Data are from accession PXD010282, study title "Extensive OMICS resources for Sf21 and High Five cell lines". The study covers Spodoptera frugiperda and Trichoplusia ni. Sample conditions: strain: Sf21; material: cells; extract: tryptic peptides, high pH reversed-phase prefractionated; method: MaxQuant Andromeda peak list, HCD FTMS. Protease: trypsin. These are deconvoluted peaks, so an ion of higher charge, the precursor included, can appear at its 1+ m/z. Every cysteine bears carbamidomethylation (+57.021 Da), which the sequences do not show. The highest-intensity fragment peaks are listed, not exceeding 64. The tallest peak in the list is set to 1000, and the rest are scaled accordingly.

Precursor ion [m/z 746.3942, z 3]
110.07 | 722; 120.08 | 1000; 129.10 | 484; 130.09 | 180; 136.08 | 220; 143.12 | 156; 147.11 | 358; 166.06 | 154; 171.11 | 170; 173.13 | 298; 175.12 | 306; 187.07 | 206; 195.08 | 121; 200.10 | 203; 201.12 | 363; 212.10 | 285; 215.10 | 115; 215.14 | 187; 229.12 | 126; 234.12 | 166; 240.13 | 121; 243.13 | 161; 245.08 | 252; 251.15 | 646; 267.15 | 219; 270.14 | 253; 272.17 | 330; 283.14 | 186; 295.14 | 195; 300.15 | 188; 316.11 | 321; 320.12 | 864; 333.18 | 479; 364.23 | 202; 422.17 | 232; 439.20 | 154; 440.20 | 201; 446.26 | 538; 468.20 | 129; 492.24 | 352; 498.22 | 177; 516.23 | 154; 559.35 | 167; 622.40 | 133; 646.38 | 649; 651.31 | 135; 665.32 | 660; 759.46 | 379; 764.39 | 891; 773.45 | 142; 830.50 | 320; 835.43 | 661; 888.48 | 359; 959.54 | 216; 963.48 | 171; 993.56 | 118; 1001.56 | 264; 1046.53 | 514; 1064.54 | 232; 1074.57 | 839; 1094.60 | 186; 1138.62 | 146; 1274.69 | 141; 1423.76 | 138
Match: IHLDGEVAQTVDEAISILGEK (secure, 99%)
Modifications: none
Chemical formula: C97H161N25O35
Mass error: +0.9 ppm
Bonds covered: 17 of 20
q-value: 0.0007
Organism: Spodoptera frugiperda
Labelled peaks:
110.07	imm H
129.10	y1-H2O
130.09	y1-NH3
143.12	internal VA-CO
147.11	y1
171.11	internal VA
173.13	internal TV-CO
187.07	internal GE
200.10	internal AQ
201.12	internal TV
215.10	internal VD
229.12	internal LD
240.13	b4 2+
245.08	internal DE
251.15	b2
300.15	internal EVA
316.11	internal DEA
333.18	y3
364.23	b3
446.26	y4
559.35	y5
646.38	y6
665.32	b6
759.46	y7
764.39	b7
830.50	y8
835.43	b8
959.54	y9
963.48	b9
1046.53	b10-H2O
1064.54	b10
1074.57	y10
1274.69	y12